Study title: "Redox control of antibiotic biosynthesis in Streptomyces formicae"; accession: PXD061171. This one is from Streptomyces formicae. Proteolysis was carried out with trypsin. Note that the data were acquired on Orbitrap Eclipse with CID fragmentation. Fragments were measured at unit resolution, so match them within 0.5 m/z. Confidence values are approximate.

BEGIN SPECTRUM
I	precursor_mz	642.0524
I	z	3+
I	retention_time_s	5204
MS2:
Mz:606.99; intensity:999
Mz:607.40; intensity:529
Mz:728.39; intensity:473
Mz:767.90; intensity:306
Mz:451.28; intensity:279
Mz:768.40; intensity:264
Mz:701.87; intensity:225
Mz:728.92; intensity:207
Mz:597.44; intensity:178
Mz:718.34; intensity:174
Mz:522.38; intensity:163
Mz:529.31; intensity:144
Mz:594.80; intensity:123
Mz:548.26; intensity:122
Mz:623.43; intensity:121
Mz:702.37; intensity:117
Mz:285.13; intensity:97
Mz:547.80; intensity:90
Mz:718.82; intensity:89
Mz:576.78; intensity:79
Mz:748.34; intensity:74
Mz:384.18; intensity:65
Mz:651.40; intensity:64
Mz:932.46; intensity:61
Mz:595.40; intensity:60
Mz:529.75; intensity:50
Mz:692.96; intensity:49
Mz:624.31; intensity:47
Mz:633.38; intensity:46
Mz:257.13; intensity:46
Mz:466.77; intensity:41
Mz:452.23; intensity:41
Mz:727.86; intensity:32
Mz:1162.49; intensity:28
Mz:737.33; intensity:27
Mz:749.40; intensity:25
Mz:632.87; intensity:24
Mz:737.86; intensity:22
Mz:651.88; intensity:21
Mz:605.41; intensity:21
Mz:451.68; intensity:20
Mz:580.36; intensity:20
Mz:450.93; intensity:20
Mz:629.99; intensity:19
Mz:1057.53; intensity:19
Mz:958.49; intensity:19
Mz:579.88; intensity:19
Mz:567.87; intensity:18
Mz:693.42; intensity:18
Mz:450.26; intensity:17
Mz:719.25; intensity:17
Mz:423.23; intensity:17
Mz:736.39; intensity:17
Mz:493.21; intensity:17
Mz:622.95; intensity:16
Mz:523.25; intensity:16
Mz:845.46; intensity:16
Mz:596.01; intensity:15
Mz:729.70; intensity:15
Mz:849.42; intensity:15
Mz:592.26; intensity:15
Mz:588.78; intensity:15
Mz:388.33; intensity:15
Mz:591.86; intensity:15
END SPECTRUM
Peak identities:
y1 451.28
y2 522.38
y3 623.43
b5 748.34
b6 845.46
b8++ 529.31
b9++ 594.80
b10++ 651.40
b11++ 702.37
b12++ 737.33
y3-H2O 605.41
y4-H2O 718.34
b11-H2O++ 692.96
b12-H2O++ 728.39
y2 M+1 523.25
y3 M+1 624.31
b5 M+1 749.40
Top hit: [TMTpro]-AESGVPIVMLTAK[TMTpro]
Reliability: almost certain
Molecular formula: C74[13C]14H152N16[15N]4O24S; Error: -0.3 ppm; Intensity explained: 32%; Bonds covered: 7 of 12; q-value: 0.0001; Order taken from the database: A1-V5, I7-V8